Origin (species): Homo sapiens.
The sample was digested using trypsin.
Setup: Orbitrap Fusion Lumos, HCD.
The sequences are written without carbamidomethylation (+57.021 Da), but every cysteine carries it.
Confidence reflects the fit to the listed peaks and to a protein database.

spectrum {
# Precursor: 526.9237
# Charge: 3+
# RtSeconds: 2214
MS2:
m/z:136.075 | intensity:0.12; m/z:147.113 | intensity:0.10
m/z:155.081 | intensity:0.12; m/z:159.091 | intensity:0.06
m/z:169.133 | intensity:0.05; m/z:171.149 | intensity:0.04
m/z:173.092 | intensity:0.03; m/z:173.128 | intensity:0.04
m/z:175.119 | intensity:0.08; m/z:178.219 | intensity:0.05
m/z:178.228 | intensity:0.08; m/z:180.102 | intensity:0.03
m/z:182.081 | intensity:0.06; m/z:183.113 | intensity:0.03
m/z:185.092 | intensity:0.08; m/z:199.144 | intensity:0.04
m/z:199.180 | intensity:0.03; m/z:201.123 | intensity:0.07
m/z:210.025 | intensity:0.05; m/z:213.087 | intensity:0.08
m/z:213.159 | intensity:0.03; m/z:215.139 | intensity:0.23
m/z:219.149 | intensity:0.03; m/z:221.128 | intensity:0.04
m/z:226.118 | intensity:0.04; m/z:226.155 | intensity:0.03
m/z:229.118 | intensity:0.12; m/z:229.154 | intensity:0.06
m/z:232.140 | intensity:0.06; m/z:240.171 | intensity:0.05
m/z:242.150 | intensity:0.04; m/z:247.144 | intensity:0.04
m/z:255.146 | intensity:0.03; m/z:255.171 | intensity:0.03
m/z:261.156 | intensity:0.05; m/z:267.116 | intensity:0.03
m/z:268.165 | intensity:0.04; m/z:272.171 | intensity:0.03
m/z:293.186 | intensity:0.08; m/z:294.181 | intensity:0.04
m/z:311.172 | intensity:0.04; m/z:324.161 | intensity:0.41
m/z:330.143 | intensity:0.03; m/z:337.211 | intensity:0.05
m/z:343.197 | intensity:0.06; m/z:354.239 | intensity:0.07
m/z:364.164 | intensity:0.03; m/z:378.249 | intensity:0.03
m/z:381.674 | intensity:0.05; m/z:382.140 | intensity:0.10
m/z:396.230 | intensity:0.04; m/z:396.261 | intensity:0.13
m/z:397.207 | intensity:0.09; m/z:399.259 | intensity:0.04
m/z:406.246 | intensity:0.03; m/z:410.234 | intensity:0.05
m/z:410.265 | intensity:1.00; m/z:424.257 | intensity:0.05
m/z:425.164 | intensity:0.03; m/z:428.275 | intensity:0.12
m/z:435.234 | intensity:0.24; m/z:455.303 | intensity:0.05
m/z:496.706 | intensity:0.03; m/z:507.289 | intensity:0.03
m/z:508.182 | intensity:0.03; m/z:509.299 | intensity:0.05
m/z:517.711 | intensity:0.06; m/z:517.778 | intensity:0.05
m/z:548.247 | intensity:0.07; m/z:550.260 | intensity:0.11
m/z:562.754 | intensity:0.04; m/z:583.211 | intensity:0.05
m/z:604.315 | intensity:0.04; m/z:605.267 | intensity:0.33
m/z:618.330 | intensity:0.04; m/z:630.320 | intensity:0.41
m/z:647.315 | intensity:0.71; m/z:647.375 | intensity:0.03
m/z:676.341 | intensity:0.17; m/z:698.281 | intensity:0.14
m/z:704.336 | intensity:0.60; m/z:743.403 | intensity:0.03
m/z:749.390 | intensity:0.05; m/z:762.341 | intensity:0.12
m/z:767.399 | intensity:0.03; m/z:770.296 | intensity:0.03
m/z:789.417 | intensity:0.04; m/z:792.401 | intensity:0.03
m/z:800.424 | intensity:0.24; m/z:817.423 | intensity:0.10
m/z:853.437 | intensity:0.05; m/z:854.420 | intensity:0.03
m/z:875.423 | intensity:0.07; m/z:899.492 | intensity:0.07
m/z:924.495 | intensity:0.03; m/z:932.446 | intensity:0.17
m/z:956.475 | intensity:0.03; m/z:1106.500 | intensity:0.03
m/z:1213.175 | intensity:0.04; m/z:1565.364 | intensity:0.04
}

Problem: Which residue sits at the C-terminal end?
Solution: It is arginine (R).

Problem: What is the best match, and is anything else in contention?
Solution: RFEDGVLDPDYPR (0.99)

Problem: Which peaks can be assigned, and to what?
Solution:
- imm. Y, 136.075
- y1, 175.119
- y2-NH3, 255.146
- y2, 272.171
- y5²⁺, 324.161
- y6²⁺, 381.674
- y3, 435.234
- b4, 548.247
- y4, 550.260
- b5, 605.267
- y5, 647.315
- a6, 676.341
- b6, 704.336
- y6, 762.341
- b7, 817.423
- y7, 875.423
- b8, 932.446
- y8-H2O, 956.475

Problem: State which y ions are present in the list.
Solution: y1, y2, y3, y4, y5, y6 and y7.

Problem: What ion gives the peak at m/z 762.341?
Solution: Assignment for m/z 762.341: y6, i.e. the last 6 residues (DPDYPR), charge 1+.

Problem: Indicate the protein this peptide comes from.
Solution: Vitronectin (VTN, P04004), residues 229 to 241.